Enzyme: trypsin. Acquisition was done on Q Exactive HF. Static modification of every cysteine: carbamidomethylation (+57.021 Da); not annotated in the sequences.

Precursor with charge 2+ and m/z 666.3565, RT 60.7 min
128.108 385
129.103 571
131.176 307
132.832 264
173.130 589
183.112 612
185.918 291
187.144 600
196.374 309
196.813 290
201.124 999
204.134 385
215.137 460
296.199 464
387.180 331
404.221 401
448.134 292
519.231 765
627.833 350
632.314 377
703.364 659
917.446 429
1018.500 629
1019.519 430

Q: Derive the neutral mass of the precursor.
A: Neutral mass = 2 × (m/z − 1.00728) = 1330.698 Da.

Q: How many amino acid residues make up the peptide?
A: A total of 13 residues.

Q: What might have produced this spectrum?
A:
#1 VTITDVAIDEAGK, probability 0.99

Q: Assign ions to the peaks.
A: b2 at 201.124; y5 at 519.231; y7 at 703.364; y10 at 1018.500; b2-H2O at 183.112; internal-TI-CO at 187.144; a2 at 173.130; y1-H2O at 129.103; b3-H2O at 296.199; internal-TI at 215.137; y9 at 917.446; y4 at 404.221; y2 at 204.134; y6 at 632.314; y4-NH3 at 387.180

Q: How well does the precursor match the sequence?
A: By calculation the m/z is 666.3563, which means an error of +0.3 ppm.

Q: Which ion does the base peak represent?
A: Assignment for m/z 201.124: b2, i.e. the first 2 residues (VT), charge 1+.

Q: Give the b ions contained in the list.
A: b2.

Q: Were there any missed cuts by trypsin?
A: The peptide contains none.